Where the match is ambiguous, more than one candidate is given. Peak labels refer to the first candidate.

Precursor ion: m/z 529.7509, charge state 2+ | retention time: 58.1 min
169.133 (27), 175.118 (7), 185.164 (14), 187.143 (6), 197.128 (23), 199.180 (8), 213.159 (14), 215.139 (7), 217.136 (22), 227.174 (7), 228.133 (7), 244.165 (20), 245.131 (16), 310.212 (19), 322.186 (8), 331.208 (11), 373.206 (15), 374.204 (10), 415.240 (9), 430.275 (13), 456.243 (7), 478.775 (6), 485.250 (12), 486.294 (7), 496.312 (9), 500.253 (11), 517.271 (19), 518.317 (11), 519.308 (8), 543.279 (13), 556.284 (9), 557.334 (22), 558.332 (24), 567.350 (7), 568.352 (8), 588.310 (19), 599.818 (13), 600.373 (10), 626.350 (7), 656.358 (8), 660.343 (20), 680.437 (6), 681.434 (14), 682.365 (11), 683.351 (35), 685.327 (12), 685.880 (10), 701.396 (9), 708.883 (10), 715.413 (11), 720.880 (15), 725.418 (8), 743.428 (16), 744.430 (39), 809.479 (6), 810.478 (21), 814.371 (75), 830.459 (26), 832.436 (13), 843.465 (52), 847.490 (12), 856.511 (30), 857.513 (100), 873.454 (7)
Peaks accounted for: 175.12 [y1+ +R], 322.19 [y2+ +F], 485.25 [y3+ +Y], 556.28 [y4+ +A], 685.33 [y5+ +E], 814.37 [y6+ +Q[Deamidated]], 245.13 [b2+ +IM], 217.14 [a2+]
Rank 1: IMQ[Deamidated]EAYFR
How sure: confident
PTMs: deamidation on Q3
Error: -2.9 ppm
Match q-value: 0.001
Observed mass: 1057.487 Da
Order not shown by the fragments: I1-M2

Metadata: Digestion of the proteins employed trypsin. Acquired on LTQ Orbitrap Velos with CID.